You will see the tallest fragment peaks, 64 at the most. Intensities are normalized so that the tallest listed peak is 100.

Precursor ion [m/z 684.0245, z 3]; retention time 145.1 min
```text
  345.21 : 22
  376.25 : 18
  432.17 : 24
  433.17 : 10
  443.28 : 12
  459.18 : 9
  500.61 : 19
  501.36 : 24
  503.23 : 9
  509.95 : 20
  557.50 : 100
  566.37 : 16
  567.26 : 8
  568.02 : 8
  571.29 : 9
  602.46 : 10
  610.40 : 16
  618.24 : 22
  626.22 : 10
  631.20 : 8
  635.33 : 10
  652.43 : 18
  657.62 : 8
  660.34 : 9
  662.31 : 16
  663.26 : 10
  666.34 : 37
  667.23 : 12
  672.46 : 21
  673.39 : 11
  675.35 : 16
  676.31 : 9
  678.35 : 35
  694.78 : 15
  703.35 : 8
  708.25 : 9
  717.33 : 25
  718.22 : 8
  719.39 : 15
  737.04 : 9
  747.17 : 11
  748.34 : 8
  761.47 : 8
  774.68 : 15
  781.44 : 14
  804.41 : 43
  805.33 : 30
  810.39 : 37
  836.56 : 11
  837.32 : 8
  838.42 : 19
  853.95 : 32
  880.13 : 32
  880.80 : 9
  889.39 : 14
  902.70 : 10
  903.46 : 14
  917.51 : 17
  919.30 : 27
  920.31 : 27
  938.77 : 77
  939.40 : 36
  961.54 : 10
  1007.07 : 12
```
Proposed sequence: (+229.16)-ENFAILTIDGDEASAVR
ID confidence: 0.90
Modifications: a TMT 6/10/11-plex tag on the N-terminus
Formula: C86[13C]4H145N22[15N]O31
Calculated mass: 2049.0581 Da
Matched intensity: 38%
Bonds covered: 7 of 16
Protein: Contactin-associated protein-like 2 (CNTNAP2, Q9UHC6)
Position in protein: 467-483
Taxon: Homo sapiens
Residues whose order the peaks leave open: E1-L6, T7-I8, D9-G10, D11-E12, A15-V16
Ion assignments: 345.21 [y3]; 432.17 [y4]; 503.23 [y5]; 557.50 [b8-H2O^2]; 566.37 [b8^2]; 652.43 [b10^2]; 678.35 [prec-H2O^3]; 804.41 [b5 or y8]; 810.39 [b13^2]; 880.13 [b15-H2O^2]; 917.51 [b6]; 919.30 [y9]; 938.77 [b16^2]

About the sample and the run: Source species: Homo sapiens. Peptides were generated by digestion with trypsin. Fragmentation: CID; instrument: Orbitrap Fusion. Fragments were measured at unit resolution, so match them within 0.5 m/z.